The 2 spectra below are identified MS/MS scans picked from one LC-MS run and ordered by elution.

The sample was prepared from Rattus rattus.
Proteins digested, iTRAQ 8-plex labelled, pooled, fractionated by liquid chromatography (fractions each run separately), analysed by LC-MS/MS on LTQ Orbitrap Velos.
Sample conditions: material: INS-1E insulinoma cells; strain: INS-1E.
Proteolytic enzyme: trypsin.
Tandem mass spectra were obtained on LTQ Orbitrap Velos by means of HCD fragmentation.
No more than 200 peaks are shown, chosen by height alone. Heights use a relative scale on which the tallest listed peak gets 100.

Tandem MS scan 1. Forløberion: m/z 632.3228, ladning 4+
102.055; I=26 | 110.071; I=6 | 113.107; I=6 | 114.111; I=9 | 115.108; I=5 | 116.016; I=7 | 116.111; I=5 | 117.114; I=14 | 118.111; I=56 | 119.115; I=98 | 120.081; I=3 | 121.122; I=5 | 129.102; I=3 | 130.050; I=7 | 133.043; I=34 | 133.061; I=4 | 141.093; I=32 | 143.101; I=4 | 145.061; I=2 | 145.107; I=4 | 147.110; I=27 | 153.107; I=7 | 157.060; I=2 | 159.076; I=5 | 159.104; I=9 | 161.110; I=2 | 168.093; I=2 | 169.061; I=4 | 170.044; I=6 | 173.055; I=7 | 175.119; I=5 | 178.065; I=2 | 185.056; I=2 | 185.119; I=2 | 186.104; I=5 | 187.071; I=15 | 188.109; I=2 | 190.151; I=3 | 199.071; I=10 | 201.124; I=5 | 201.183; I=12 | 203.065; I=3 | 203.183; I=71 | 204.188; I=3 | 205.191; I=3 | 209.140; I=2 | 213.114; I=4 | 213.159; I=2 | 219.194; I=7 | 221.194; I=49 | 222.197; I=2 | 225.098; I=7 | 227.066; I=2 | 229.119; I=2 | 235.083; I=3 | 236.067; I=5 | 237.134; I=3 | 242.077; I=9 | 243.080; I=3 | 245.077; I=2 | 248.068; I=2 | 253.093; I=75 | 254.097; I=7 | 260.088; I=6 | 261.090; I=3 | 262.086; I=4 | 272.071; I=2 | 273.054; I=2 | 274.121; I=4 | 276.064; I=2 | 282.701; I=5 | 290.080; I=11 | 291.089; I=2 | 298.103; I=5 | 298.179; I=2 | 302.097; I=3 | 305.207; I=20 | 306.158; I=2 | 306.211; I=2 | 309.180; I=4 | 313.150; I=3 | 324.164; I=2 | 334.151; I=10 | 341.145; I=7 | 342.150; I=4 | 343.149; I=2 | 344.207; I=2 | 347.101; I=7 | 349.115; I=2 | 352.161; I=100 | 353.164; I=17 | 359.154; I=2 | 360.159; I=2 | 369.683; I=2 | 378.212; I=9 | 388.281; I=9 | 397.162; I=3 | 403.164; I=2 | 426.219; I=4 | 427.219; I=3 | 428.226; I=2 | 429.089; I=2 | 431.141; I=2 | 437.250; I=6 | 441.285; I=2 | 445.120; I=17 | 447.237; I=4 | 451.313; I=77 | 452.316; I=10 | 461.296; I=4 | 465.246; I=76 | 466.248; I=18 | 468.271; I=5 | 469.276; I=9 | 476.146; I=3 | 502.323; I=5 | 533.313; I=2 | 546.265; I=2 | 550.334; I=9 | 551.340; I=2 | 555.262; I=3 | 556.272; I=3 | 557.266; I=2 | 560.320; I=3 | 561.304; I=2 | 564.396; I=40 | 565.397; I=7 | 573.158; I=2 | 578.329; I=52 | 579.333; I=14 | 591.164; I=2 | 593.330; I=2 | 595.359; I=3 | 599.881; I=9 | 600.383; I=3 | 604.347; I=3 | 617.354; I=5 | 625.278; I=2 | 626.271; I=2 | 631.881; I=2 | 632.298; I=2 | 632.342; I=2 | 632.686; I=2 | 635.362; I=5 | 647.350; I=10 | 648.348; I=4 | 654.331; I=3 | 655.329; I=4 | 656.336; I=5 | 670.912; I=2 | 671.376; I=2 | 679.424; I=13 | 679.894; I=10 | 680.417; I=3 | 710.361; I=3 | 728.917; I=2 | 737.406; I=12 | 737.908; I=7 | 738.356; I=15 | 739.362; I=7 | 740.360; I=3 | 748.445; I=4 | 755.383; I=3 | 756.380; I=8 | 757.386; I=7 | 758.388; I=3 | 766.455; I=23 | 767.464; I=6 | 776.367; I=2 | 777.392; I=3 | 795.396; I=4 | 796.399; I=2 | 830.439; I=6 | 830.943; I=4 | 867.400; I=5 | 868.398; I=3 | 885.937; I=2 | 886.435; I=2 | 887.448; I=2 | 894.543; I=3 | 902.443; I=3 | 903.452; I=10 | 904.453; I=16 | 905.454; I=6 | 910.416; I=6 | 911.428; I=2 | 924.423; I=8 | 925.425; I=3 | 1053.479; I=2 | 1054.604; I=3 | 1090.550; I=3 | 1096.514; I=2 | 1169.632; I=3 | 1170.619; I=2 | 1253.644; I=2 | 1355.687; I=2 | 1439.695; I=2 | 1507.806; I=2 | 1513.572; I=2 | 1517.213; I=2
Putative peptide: DHVLLC[Carbamidomethyl]EGEDC[Carbamidomethyl]K[iTRAQ8plex]SDLK[iTRAQ8plex]
Conf.: firm
Other possibilities: none
Formula: C92[13C]14H176N28[15N]2O36S2
Error: -3.7 ppm
Measured neutral mass: 2525.262 Da
Annotation: 102.06 is imm E, 110.07 is imm H, 113.11 is reporter ion, 114.11 is reporter ion, 115.11 is reporter ion, 116.11 is reporter ion, 117.11 is reporter ion, 118.11 is reporter ion, 119.12 is reporter ion, 121.12 is reporter ion, 133.04 is imm C(cam), 159.08 is int EG-28, 169.06 is int EG-18, 185.06 is int SD-18, 187.07 is int EG, 201.12 is int DL-28, 203.07 is int SD, 209.14 is int HV-28, 213.16 is int VL, 225.10 is a2, 227.07 is int ED-18, 229.12 is int DL, 235.08 is b2-18, 237.13 is int HV, 245.08 is int ED, 248.07 is int DC[Carbamidomethyl]-28, 253.09 is b2, 254.10 is b2 isotope, 262.09 is int C[Carbamidomethyl]E-28, 272.07 is int C[Carbamidomethyl]E-18, 274.12 is int LC[Carbamidomethyl], 276.06 is int DC[Carbamidomethyl], 282.70 is y2^2+, 290.08 is int C[Carbamidomethyl]E, 291.09 is int C[Carbamidomethyl]E isotope, 302.10 is int GED, 305.21 is whole tag, 306.21 is whole tag isotope, 324.16 is a3, 334.15 is b3-18, 347.10 is int C[Carbamidomethyl]EG, 352.16 is b3, 353.16 is b3 isotope, 369.68 is b6^2+, 403.16 is int LC[Carbamidomethyl]E, 431.14 is int EGED, 437.25 is a4, 447.24 is b4-18, 451.31 is y1, 452.32 is y1 isotope, 465.25 is b4, 466.25 is b4 isotope, 476.15 is int C[Carbamidomethyl]EGE, 550.33 is a5, 551.34 is a5 isotope, 560.32 is b5-18, 564.40 is y2, 565.40 is y2 isotope, 578.33 is b5, 579.33 is b5 isotope, 593.33 is int C[Carbamidomethyl]K[iTRAQ8plex], 599.88 is y5^2+, 600.38 is y5^2+ isotope, 617.35 is int K[iTRAQ8plex]SD-18, 635.36 is int K[iTRAQ8plex]SD, 671.38 is y6-17^2+, 679.42 is y3, 679.89 is y6^2+, 680.42 is y3 isotope, 710.36 is a6, 737.41 is y7^2+, 737.91 is y7^2+ isotope, 738.36 is b6, 739.36 is b6 isotope, 740.36 is b6 2nd isotope, 748.45 is y4-18, 766.46 is y4, 767.46 is y4 isotope, 795.40 is int DC[Carbamidomethyl]K[iTRAQ8plex]S, 796.40 is int DC[Carbamidomethyl]K[iTRAQ8plex]S isotope, 830.44 is y9^2+, 830.94 is y9^2+ isotope, 867.40 is b7, 868.40 is b7 isotope, 885.94 is y10-18^2+, 886.44 is y10-18^2+ isotope, 924.42 is b8, 925.43 is b8 isotope, 1053.48 is b9

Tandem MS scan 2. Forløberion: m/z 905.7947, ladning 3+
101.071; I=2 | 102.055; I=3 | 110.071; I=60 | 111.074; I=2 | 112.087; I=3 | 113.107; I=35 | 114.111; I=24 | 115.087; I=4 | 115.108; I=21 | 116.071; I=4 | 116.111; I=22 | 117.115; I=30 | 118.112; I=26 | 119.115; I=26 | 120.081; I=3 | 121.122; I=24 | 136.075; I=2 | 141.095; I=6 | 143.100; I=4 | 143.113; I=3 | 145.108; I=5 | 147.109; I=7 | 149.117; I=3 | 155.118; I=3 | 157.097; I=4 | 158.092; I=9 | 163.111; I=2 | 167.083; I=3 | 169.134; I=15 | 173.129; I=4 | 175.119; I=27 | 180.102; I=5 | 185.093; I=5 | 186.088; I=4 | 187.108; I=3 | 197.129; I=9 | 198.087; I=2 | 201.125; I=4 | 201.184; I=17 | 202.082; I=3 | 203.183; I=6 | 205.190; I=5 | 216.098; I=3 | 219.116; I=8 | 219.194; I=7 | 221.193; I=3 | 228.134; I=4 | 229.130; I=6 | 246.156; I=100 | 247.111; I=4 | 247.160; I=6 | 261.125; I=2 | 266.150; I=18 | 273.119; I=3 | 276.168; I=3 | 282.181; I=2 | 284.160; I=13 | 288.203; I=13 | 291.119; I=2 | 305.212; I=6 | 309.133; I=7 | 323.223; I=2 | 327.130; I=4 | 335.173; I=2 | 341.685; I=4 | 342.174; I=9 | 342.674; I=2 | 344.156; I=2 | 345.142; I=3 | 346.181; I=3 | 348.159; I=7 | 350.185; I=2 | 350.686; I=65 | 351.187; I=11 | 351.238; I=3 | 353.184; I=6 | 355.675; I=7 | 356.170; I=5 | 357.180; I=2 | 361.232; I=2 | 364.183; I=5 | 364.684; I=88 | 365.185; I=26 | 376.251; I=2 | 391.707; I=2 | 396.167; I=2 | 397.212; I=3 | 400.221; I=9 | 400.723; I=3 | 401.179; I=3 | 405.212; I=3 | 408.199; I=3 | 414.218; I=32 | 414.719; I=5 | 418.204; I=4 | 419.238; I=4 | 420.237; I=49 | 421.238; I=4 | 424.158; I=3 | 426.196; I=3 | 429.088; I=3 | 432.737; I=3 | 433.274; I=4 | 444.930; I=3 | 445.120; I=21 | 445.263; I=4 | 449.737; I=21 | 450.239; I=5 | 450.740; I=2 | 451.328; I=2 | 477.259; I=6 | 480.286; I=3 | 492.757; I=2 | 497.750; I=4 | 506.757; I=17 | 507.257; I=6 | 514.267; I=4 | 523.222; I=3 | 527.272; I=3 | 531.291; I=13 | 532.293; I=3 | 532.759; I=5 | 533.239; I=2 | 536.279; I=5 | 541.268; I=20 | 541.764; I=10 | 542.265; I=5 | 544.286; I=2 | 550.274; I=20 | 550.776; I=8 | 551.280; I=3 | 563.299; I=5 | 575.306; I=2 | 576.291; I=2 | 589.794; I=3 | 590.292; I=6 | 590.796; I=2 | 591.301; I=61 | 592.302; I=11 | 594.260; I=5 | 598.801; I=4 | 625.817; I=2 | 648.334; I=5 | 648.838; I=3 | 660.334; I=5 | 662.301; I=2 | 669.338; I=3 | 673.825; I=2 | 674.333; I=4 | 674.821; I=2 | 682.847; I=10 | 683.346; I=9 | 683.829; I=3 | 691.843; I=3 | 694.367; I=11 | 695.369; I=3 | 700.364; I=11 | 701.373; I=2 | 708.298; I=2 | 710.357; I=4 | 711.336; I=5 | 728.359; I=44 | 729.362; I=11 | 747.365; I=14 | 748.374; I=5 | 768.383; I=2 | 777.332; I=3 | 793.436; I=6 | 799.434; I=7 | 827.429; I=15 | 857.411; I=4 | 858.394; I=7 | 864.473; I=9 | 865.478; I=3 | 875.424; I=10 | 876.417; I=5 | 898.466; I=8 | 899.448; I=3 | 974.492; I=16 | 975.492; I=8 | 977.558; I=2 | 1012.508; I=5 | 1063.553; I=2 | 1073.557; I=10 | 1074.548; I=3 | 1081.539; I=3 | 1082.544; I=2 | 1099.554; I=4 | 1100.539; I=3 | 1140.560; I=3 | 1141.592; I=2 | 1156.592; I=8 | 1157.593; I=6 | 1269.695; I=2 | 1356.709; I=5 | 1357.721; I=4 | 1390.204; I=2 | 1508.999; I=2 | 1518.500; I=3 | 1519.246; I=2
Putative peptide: [iTRAQ8plex]-N[Deamidated]GNHVANSPVSIM[Oxidation]VVQSEIGDAR
Conf.: firm
Other possibilities: none
Formula: C106[13C]7H187N34[15N]O40S
Error: +0.8 ppm
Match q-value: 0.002
Source protein: Filamin B (Flnb, A0A0G2JXT8)
Residues: 1981-2003
Measured neutral mass: 2714.362 Da
Annotation: 101.07 is imm Q, 102.06 is imm E, 110.07 is imm H, 111.07 is imm H isotope, 112.09 is imm R-17, 113.11 is reporter ion, 114.11 is reporter ion, 115.11 is reporter ion, 116.11 is reporter ion, 117.12 is reporter ion, 118.11 is reporter ion, 119.12 is reporter ion, 121.12 is reporter ion, 157.10 is int SP-28, 158.09 is y1-17, 167.08 is int SP-18, 169.13 is int PV-28, 173.13 is int SI-28, 175.12 is y1, 185.09 is int SP, 186.09 is int AN, 187.11 is int VS, 197.13 is int PV, 198.09 is int QS-18, 201.13 is int SI, 202.08 is int NS, 216.10 is int QS, 219.12 is int M[Oxidation]V-28, 228.13 is int VQ, 229.13 is y2-17, 246.16 is y2, 247.11 is int M[Oxidation]V, 247.16 is y2 isotope, 261.13 is int IM[Oxidation], 266.15 is y5^2+, 273.12 is int ANS, 284.16 is int SPV, 305.21 is whole tag, 309.13 is int GNH, 327.13 is int QSE-18, 344.16 is y3-17, 345.14 is int QSE, 346.18 is int M[Oxidation]VV, 348.16 is int SIM[Oxidation], 355.68 is b4-18^2+, 356.17 is b4-17^2+, 357.18 is int IGDA, 364.68 is b4^2+, 365.19 is b4^2+ isotope, 401.18 is y4-17, 405.21 is b5-18^2+, 408.20 is int GNHV, 414.22 is b5^2+, 414.72 is b5^2+ isotope, 418.20 is y4, 420.24 is b1, 421.24 is b1 isotope, 449.74 is b6^2+, 450.24 is b6^2+ isotope, 450.74 is b6^2+ 2nd isotope, 477.26 is b2, 497.75 is b7-18^2+, 506.76 is b7^2+, 507.26 is b7^2+ isotope, 514.27 is y5-17, 531.29 is y5, 532.29 is y5 isotope, 541.27 is b8-18^2+, 541.76 is b8-18^2+ isotope, 542.27 is b8-18^2+ 2nd isotope, 544.29 is int PVSIM[Oxidation], 550.27 is b8^2+, 550.78 is b8^2+ isotope, 551.28 is b8^2+ 2nd isotope, 589.79 is b9-18^2+, 590.29 is b9-17^2+, 590.80 is b9-17^2+ isotope, 591.30 is b3, 592.30 is b3 isotope, 598.80 is b9^2+, 648.33 is b10^2+, 648.84 is b10^2+ isotope, 660.33 is y6, 682.85 is b11-18^2+, 683.35 is b11-18^2+ isotope, 691.84 is b11^2+, 700.36 is a4, 701.37 is a4 isotope, 710.36 is b4-18, 711.34 is b4-17, 728.36 is b4, 729.36 is b4 isotope, 747.37 is y7, 748.37 is y7 isotope, 799.43 is a5, 827.43 is b5, 857.41 is y8-18, 858.39 is y8-17, 875.42 is y8, 876.42 is y8 isotope, 898.47 is b6, 974.49 is y9, 975.49 is y9 isotope, 1012.51 is b7, 1073.56 is y10, 1074.55 is y10 isotope, 1081.54 is b8-18, 1082.54 is b8-18 isotope, 1099.55 is b8, 1156.59 is y11-64, 1157.59 is y11-64 isotope, 1269.70 is y12-64, 1356.71 is y13-64, 1357.72 is y13-64 isotope